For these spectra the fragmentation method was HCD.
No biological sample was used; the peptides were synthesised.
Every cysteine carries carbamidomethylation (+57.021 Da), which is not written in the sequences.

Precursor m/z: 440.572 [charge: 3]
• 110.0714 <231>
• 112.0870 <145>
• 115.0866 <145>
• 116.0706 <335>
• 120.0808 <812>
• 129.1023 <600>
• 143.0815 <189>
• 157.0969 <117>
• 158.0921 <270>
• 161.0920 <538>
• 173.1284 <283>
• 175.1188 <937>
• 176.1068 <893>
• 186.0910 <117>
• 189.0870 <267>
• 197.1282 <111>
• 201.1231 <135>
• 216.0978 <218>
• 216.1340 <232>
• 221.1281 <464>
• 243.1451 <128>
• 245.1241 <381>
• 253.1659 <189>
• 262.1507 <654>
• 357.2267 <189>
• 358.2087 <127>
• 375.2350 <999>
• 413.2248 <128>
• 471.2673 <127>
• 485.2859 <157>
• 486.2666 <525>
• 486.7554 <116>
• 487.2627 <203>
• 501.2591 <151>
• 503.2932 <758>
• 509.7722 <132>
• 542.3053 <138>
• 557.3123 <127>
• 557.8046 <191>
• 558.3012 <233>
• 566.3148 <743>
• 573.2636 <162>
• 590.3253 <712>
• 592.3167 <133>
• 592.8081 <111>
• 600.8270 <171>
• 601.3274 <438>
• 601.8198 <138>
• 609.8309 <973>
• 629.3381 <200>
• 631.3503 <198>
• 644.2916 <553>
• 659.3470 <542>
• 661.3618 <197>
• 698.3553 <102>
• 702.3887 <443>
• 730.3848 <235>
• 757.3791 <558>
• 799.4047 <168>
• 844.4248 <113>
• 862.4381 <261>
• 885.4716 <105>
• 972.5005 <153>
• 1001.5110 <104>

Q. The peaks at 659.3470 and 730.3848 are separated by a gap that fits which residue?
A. Observed difference: 71.0378. Matching residue: alanine (A). Residue mass: 71.0371.

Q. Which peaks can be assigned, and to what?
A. 175.1188: y1 | 262.1507: y2 | 375.2350: y3 | 503.2932: y4 | 590.3253: y5 | 661.3618: y6 | 862.4381: y8 | 509.7722: y9++ | 566.3148: y10++ | 609.8309: y11++ | 189.0870: b2 | 659.3470: b6 | 730.3848: b7 | 158.0921: y1-NH3 | 245.1241: y2-NH3 | 357.2267: y3-H2O | 358.2087: y3-NH3 | 485.2859: y4-H2O | 486.2666: y4-NH3 | 243.1451: y4-H2O++ | 844.4248: y8-H2O | 1001.5110: y9-NH3 | 501.2591: y9-NH3++ | 557.3123: y10-H2O++ | 557.8046: y10-NH3++ | 600.8270: y11-H2O++ | 221.1281: b4-NH3++ | 799.4047: b8-H2O | 161.0920: a2 | 631.3503: a6 | 702.3887: a7 | 173.1284: SL-CO internal | 201.1231: SL internal | 216.0978: SQ internal | 471.2673: LRSN internal | 112.0870: Imm-R-NH3 | 558.3012: y10-NH3++ isotope

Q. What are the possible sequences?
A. TSLRSNASQLSR (high)

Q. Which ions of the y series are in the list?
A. y1, y2, y3, y4, y5, y6, y8, y9, y10 and y11.

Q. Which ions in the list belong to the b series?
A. b2, b6 and b7.

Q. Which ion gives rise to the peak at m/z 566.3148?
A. That's y10++ at m/z 566.3148, in other words the last 10 residues (LRSNASQLSR), charge 2+.

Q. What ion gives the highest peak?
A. The ion observed at m/z 375.2350 is y3. It represents the last 3 residues (LSR), charge 1+.